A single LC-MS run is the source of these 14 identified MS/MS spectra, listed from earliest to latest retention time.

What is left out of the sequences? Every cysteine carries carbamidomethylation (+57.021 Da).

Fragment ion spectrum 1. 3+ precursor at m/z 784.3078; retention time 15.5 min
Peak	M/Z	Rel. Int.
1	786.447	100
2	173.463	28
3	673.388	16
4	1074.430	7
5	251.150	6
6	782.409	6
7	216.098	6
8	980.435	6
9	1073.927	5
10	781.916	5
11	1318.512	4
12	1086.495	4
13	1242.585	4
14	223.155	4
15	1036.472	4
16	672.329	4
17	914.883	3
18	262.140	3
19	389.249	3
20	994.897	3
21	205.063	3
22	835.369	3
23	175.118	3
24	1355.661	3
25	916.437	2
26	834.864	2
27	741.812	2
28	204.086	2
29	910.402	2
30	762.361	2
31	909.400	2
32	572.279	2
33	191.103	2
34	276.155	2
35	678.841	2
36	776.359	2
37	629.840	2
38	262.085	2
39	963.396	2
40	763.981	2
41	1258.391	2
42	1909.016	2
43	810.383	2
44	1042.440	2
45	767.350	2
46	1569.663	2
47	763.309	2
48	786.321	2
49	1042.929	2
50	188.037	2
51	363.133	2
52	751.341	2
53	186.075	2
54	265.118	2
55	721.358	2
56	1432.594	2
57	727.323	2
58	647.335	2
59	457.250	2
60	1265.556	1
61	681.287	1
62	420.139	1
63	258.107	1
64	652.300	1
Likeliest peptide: GM[+15.9949]GTCCVSGCGDIAM[+15.9949]DEENKK
Probability correct: 0.90
Modifications: oxidation on M2 and oxidation on M15
Backbone bonds with an ion: 14 of 20
Peaks accounted for: 205.063 -> b2+ | 262.085 -> b3+ | 363.133 -> b4+ | 389.249 -> y3+ | 647.335 -> y5+ | 741.812 -> y13++ | 762.361 -> y6+ | 834.864 -> y15++ | 835.369 -> y15++ iso1 | 909.400 -> y7+ | 910.402 -> y7+ iso1 | 914.883 -> y16++ | 916.437 -> y8-CH4SO+ | 963.396 -> y8-NH3+ | 980.435 -> y8+ | 994.897 -> y17++ | 1073.927 -> y19++ | 1074.430 -> y19++ iso1 | 1258.391 -> b12+ | 1265.556 -> y11+ | 1569.663 -> y14+

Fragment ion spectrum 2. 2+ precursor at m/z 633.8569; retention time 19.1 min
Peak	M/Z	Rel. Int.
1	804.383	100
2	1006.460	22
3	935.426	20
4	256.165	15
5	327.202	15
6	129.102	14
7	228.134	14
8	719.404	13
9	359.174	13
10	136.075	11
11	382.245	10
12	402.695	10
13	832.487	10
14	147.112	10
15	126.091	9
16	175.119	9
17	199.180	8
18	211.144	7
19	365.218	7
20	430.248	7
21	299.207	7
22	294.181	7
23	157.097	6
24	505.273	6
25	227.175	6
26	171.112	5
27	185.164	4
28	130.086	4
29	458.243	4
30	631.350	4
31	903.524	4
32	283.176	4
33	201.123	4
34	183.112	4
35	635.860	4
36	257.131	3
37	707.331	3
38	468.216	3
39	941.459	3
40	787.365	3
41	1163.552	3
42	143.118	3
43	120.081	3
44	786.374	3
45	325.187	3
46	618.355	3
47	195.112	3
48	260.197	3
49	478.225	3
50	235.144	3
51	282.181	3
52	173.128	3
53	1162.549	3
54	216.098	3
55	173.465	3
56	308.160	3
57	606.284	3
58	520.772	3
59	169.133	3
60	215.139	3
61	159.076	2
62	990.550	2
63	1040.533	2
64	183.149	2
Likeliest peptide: ILVDHAEQTIK
Probability correct: 0.90
Modifications: none
Backbone bonds with an ion: 5 of 10
Peaks accounted for: 129.102 -> y1-H2O+ | 130.086 -> y1-NH3+ | 147.112 -> y1+ | 199.180 -> a2+ | 227.175 -> b2+ | 260.197 -> y2+ | 325.187 -> b6++ | 520.772 -> y9++ | 631.350 -> b6-H2O+ | 941.459 -> y8+ | 1040.533 -> y9+

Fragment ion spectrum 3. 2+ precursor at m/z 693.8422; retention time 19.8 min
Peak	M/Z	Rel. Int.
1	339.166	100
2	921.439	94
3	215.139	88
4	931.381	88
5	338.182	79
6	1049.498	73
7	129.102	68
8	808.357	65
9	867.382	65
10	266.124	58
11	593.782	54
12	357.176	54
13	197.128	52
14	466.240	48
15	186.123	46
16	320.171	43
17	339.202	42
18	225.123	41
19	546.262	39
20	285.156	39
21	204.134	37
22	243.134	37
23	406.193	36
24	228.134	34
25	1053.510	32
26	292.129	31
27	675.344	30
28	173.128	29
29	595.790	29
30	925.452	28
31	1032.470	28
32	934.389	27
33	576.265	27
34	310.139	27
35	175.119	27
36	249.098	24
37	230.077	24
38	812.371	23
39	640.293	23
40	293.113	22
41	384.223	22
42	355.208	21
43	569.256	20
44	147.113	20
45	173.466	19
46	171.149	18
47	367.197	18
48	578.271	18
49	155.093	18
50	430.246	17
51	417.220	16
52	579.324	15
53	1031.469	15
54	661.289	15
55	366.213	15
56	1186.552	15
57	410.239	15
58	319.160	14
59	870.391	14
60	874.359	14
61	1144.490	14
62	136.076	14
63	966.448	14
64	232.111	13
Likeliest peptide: SIHQIFDEQNR
Probability correct: 0.99
Modifications: none
Backbone bonds with an ion: 8 of 10
Peaks accounted for: 173.128 -> a2+ | 175.119 -> y1+ | 320.171 -> b3-H2O+ | 338.182 -> b3+ | 417.220 -> y3+ | 466.240 -> b4+ | 546.262 -> y4+ | 579.324 -> b5+ | 593.782 -> y9++ | 661.289 -> y5+ | 808.357 -> y6+ | 921.439 -> y7+ | 1032.470 -> y8-NH3+ | 1049.498 -> y8+ | 1186.552 -> y9+
Probably co-isolated: ELNVGSM[+15.9949]AYSDGK [z=2] - 147.113 -> y1+ | 204.134 -> y2+ | 243.134 -> b2+ | 319.160 -> y3+ | 357.176 -> b3+ | 406.193 -> y4+ | 569.256 -> y5+ | 640.293 -> y6+ | 874.359 -> y8+ | 931.381 -> y9+ | 1144.490 -> y11+

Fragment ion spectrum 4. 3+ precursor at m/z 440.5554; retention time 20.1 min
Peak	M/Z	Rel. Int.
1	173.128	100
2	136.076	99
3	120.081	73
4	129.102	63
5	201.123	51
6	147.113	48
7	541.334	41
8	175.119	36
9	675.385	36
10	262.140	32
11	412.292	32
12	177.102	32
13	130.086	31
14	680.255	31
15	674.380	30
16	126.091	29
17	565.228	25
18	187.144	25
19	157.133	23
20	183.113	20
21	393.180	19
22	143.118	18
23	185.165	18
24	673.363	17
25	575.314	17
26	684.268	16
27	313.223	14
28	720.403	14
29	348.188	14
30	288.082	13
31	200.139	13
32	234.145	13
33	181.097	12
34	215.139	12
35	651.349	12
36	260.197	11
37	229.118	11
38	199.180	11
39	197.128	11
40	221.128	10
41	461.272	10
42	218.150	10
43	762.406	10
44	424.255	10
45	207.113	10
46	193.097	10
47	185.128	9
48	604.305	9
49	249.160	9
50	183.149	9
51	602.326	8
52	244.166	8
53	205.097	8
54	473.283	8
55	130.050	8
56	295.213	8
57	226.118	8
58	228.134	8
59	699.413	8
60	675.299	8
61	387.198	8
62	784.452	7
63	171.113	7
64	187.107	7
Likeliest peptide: KALVEVDGDMDK
Probability correct: 0.99
Modifications: none
Backbone bonds with an ion: 9 of 11
Peaks accounted for: 129.102 -> y1-H2O+ | 130.086 -> y1-NH3+ | 147.113 -> y1+ | 183.113 -> b2-NH3+ | 200.139 -> b2+ | 262.140 -> y2+ | 288.082 -> DGD internal | 295.213 -> b3-H2O+ | 313.223 -> b3+ | 393.180 -> y3+ | 412.292 -> b4+ | 541.334 -> b5+ | 565.228 -> y5+ | 680.255 -> y6+

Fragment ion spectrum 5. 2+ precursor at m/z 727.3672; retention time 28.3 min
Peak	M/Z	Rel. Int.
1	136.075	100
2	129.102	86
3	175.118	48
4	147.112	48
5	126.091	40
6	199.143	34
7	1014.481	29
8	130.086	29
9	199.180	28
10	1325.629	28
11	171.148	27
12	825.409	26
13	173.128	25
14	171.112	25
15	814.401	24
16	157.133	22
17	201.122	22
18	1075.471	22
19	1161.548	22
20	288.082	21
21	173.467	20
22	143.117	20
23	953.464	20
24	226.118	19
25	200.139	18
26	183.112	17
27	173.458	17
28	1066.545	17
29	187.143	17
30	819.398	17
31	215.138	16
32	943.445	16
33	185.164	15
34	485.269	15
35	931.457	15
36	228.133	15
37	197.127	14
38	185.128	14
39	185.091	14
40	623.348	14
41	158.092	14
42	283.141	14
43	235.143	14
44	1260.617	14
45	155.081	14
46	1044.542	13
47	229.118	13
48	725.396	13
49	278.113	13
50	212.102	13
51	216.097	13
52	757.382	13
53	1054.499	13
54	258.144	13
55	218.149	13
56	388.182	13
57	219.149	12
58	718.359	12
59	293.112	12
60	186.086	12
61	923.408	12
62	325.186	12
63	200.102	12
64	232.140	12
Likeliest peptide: KGSDLQSDITFSR
Probability correct: 0.90
Modifications: none
Backbone bonds with an ion: 6 of 12
Peaks accounted for: 158.092 -> y1-NH3+ | 175.118 -> y1+ | 388.182 -> b4+ | 623.348 -> y5+ | 718.359 -> precursor-H2O++ | 825.409 -> y7+ | 953.464 -> y8+ | 1066.545 -> y9+ | 1325.629 -> y12+

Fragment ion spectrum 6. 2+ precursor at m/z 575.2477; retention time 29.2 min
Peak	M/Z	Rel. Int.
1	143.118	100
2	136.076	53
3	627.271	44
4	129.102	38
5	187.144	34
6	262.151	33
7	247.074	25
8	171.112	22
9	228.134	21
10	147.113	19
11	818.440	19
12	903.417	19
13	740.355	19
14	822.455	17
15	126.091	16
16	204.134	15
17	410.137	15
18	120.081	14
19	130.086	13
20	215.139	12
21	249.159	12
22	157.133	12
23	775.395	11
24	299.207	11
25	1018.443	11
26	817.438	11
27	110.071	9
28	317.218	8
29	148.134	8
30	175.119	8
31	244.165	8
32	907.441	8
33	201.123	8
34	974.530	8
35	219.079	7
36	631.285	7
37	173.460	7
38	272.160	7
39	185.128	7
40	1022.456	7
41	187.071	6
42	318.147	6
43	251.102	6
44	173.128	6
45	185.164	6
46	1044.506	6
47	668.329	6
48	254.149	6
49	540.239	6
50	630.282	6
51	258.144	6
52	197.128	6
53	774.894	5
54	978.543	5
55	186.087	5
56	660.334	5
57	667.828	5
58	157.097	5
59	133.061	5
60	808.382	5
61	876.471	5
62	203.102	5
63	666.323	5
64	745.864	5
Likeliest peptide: MDYISYDSR
Probability correct: 0.99
Modifications: none
Backbone bonds with an ion: 7 of 8
Peaks accounted for: 136.076 -> imm Y | 175.119 -> y1+ | 219.079 -> a2+ | 247.074 -> b2+ | 262.151 -> y2+ | 410.137 -> b3+ | 540.239 -> y4+ | 627.271 -> y5+ | 740.355 -> y6+ | 903.417 -> y7+ | 1018.443 -> y8+

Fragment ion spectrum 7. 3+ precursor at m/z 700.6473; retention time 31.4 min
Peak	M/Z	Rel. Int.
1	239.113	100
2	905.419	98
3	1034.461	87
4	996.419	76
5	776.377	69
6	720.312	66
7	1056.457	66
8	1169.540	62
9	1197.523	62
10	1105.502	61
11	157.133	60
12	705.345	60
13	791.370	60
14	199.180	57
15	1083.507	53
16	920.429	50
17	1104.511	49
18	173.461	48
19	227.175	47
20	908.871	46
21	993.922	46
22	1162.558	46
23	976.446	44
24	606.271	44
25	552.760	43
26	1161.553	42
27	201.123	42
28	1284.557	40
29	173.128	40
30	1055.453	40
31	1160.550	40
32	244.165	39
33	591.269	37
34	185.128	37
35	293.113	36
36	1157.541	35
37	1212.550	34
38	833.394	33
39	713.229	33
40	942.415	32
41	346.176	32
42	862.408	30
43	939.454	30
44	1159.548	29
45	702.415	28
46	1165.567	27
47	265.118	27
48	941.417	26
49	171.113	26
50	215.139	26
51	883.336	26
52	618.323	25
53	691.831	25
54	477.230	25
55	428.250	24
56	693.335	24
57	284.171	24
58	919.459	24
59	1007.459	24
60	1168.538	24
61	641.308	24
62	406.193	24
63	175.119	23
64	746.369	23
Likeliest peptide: LGICGEHGGDPSSIEFCHK
Probability correct: 0.99
Modifications: only the fixed ones
Backbone bonds with an ion: 9 of 18
Peaks accounted for: 171.113 -> b2+ | 284.171 -> y2+ | 552.760 -> y9++ | 591.269 -> y4+ | 720.312 -> y5+ | 833.394 -> y6+ | 920.429 -> y7+ | 993.922 -> y18++ | 996.419 -> b10+ | 1007.459 -> y8+ | 1104.511 -> y9+

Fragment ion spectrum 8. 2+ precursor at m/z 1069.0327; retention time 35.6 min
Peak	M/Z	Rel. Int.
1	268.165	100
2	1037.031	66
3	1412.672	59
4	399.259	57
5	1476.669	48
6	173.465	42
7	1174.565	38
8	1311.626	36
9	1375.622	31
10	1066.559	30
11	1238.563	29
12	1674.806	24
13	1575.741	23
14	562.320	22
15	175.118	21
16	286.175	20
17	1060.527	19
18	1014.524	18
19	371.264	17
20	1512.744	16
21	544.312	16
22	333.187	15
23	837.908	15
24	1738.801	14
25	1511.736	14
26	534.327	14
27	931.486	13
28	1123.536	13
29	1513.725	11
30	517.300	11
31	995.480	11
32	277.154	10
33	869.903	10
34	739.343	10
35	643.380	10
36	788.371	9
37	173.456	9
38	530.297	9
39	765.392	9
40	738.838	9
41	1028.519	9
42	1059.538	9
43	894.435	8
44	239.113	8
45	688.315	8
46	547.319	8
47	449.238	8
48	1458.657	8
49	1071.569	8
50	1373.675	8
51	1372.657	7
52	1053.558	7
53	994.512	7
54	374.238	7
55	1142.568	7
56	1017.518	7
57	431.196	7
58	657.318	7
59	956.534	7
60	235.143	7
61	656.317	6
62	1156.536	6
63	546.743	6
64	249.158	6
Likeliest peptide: ATIIYVTHDQTEAM[+15.9949]TLGTR
Probability correct: 0.99
Modifications: oxidation on M14
Backbone bonds with an ion: 13 of 18
Peaks accounted for: 175.118 -> y1+ | 239.113 -> TH internal | 249.158 -> IY-CO internal | 268.165 -> b3-H2O+ | 277.154 -> IY internal | 286.175 -> b3+ | 333.187 -> y3+ | 371.264 -> a4+ | 399.259 -> b4+ | 530.297 -> y5-NH3+ | 534.327 -> a5+ | 544.312 -> b5-H2O+ | 547.319 -> y5+ | 562.320 -> b5+ | 643.380 -> b6-H2O+ | 656.317 -> y12-CH4SO++ | 688.315 -> y12++ | 738.838 -> y13++ | 739.343 -> y13++ iso1 | 765.392 -> y7+ | 788.371 -> y14++ | 837.908 -> y15-CH4SO++ | 869.903 -> y15++ | 894.435 -> y8+ | 931.486 -> y9-CH4SO+ | 995.480 -> y9+ | 1014.524 -> b9+ | 1037.031 -> precursor-CH4SO++ | 1059.538 -> y10-CH4SO+ | 1123.536 -> y10+ | 1174.565 -> y11-CH4SO+ | 1238.563 -> y11+ | 1311.626 -> y12-CH4SO+ | 1372.657 -> b12+ | 1375.622 -> y12+ | 1412.672 -> y13-CH4SO+ | 1458.657 -> y13-H2O+ | 1476.669 -> y13+ | 1511.736 -> y14-CH4SO+ | 1512.744 -> y14-CH4SO+ iso1 | 1575.741 -> y14+ | 1674.806 -> y15-CH4SO+ | 1738.801 -> y15+

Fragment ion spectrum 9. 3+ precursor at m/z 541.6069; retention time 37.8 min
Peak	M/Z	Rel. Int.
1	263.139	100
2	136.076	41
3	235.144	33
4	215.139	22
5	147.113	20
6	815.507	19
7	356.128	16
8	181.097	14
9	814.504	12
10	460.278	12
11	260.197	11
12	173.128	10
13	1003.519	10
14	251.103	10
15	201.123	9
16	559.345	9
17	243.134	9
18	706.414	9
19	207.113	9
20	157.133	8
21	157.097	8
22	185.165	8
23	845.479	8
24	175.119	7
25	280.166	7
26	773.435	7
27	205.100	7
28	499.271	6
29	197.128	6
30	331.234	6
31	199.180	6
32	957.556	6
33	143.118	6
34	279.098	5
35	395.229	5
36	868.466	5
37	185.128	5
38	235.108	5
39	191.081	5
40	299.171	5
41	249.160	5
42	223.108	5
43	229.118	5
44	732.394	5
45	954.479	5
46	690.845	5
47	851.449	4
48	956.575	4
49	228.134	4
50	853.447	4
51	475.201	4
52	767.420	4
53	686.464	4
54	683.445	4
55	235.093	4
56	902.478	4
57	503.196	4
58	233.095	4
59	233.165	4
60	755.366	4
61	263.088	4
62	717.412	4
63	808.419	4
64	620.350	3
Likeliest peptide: LEDYVTEHNYVLK
Probability correct: 0.99
Modifications: none
Backbone bonds with an ion: 7 of 12
Peaks accounted for: 136.076 -> imm Y | 147.113 -> y1+ | 215.139 -> a2+ | 243.134 -> b2+ | 260.197 -> y2+ | 690.845 -> y11++ | 755.366 -> y12++ | 773.435 -> y6+ | 902.478 -> y7+ | 1003.519 -> y8+

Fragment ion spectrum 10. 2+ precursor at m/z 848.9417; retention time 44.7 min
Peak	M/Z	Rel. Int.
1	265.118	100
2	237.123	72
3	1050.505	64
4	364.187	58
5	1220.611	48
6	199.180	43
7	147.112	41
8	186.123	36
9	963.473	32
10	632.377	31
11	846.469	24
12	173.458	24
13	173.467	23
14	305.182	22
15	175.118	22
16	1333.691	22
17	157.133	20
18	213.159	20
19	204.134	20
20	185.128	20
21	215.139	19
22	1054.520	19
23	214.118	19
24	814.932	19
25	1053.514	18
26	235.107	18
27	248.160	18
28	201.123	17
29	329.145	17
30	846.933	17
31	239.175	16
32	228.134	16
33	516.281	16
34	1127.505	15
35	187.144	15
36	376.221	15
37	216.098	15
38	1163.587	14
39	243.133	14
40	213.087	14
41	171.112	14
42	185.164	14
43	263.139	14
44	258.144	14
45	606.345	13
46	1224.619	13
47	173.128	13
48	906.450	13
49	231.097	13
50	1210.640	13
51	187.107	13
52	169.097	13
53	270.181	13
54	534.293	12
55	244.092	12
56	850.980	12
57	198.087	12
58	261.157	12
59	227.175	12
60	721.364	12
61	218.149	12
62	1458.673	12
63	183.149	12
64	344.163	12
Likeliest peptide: TYVLGISGGQDSTLTGK
Probability correct: 0.99
Modifications: none
Backbone bonds with an ion: 11 of 16
Peaks accounted for: 147.112 -> y1+ | 171.112 -> LG internal | 173.128 -> IS-CO internal | 185.164 -> VL-CO internal | 186.123 -> y2-H2O+ | 187.107 -> y2-NH3+ | 187.144 -> TL-CO internal | 201.123 -> IS internal | 204.134 -> y2+ | 213.159 -> VL internal | 215.139 -> TL internal | 216.098 -> QD-CO internal | 237.123 -> a2+ | 244.092 -> QD internal | 258.144 -> GIS internal | 263.139 -> YV internal | 265.118 -> b2+ | 270.181 -> VLG internal | 305.182 -> y3+ | 364.187 -> b3+ | 376.221 -> YVL internal | 516.281 -> b5-H2O+ | 534.293 -> b5+ | 606.345 -> y6+ | 906.450 -> y9+ | 963.473 -> y10+ | 1050.505 -> y11+ | 1163.587 -> y12+ | 1220.611 -> y13+ | 1333.691 -> y14+

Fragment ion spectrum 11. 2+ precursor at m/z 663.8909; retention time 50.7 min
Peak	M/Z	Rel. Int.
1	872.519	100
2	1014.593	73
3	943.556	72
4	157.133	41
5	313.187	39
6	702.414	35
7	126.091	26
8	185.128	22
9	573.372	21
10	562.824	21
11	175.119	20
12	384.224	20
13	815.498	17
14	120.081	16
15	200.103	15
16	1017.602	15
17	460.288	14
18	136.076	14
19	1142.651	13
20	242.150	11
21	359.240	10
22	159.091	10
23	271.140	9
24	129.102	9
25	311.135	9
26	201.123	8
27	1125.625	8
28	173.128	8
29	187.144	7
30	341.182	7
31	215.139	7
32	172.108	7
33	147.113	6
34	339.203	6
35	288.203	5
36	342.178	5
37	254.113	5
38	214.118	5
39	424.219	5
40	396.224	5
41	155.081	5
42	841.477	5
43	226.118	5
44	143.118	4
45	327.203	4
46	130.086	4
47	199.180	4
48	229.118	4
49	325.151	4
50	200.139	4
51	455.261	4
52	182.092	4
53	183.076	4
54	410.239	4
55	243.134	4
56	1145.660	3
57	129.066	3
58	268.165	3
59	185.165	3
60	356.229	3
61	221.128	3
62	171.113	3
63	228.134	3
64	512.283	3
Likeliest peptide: ALQAAGLEITAIR
Probability correct: 0.99
Modifications: none
Backbone bonds with an ion: 11 of 12
Peaks accounted for: 129.066 -> AG internal | 143.118 -> GL-CO internal | 157.133 -> a2+ | 171.113 -> GL internal | 172.108 -> QA-CO internal | 175.119 -> y1+ | 185.128 -> b2+ | 187.144 -> IT-CO internal | 200.103 -> QA internal | 215.139 -> IT internal | 242.150 -> LQ internal | 243.134 -> LE internal | 271.140 -> QAA internal | 288.203 -> y2+ | 313.187 -> b3+ | 356.229 -> a4+ | 359.240 -> y3+ | 384.224 -> b4+ | 455.261 -> b5+ | 460.288 -> y4+ | 512.283 -> b6+ | 562.824 -> y11-H2O++ | 573.372 -> y5+ | 702.414 -> y6+ | 815.498 -> y7+ | 872.519 -> y8+ | 943.556 -> y9+ | 1014.593 -> y10+ | 1125.625 -> y11-NH3+ | 1142.651 -> y11+

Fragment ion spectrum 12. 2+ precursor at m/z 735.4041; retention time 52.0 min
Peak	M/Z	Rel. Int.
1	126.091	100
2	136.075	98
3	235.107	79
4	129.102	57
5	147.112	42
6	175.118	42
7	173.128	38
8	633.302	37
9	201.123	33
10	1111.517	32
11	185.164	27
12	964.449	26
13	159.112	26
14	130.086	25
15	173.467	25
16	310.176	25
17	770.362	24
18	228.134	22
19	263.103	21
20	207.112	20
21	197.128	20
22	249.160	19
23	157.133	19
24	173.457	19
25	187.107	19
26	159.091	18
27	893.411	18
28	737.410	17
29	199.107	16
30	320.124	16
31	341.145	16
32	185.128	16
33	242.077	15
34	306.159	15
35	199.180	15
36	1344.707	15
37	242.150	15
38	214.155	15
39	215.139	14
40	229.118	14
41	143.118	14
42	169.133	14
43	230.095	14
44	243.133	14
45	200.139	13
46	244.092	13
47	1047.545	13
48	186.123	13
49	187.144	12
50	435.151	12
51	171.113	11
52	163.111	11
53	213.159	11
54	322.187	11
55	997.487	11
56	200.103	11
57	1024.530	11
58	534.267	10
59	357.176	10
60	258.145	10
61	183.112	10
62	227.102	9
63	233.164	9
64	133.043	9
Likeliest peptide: KGFLSDSIAQIYK
Probability correct: 0.90
Modifications: none
Backbone bonds with an ion: 5 of 12
Peaks accounted for: 129.102 -> y1-H2O+ | 130.086 -> y1-NH3+ | 136.075 -> imm Y | 147.112 -> y1+ | 186.123 -> b2+ | 310.176 -> y2+ | 1024.530 -> y9+ | 1047.545 -> b10+

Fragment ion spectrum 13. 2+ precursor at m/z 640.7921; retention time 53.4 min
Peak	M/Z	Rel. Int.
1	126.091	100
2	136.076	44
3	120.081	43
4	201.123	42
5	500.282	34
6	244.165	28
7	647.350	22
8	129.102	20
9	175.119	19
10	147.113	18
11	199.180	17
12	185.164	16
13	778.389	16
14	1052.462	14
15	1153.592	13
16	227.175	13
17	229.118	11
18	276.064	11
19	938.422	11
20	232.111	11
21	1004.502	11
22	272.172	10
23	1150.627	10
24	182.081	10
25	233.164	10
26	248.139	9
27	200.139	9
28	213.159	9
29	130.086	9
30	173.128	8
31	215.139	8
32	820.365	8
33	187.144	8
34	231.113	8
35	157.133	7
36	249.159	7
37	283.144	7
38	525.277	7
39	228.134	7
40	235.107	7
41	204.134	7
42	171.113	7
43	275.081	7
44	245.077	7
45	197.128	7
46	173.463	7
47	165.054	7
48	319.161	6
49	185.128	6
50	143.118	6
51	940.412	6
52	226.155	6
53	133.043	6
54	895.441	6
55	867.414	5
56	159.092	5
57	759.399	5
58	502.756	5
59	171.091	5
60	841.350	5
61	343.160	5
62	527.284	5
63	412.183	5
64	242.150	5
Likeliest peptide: DINCMFPIDR
Probability correct: 0.99
Modifications: only the fixed ones
Backbone bonds with an ion: 6 of 9
Peaks accounted for: 120.081 -> imm F | 133.043 -> imm C(cam) | 175.119 -> y1+ | 201.123 -> a2+ | 229.118 -> b2+ | 343.160 -> b3+ | 500.282 -> y4+ | 647.350 -> y5+ | 778.389 -> y6+ | 938.422 -> y7+ | 1052.462 -> y8+

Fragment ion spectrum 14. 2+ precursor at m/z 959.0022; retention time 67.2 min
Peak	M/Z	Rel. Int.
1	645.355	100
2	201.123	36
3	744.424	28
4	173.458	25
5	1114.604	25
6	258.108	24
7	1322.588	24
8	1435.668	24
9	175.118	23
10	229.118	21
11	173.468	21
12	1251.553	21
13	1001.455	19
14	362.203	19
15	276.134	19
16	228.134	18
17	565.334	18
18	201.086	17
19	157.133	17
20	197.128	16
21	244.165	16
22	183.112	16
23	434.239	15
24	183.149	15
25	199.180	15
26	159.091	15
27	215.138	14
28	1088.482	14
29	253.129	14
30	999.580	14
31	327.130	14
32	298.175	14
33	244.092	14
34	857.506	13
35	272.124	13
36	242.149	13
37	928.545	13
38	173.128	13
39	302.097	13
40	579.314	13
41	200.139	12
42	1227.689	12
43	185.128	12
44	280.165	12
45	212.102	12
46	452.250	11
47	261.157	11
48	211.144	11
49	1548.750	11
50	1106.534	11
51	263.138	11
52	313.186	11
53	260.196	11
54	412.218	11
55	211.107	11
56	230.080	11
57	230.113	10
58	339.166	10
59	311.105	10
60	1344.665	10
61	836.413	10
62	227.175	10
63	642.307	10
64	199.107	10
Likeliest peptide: LDGEFQLDAAIVPSVGASK
Probability correct: 0.99
Modifications: none
Backbone bonds with an ion: 9 of 18
Peaks accounted for: 201.123 -> a2+ | 211.107 -> b2-H2O+ | 228.134 -> VGA internal | 229.118 -> b2+ | 258.108 -> DAA internal | 302.097 -> DGE internal | 362.203 -> y4+ | 412.218 -> PSVGA internal | 645.355 -> y7+ | 744.424 -> y8+ | 857.506 -> y9+ | 928.545 -> y10+ | 999.580 -> y11+ | 1114.604 -> y12+ | 1227.689 -> y13+

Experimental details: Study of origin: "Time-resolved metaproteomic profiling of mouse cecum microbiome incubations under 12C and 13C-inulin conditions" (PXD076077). The digesting enzyme was trypsin. Instrument = Orbitrap Fusion; fragmentation = HCD.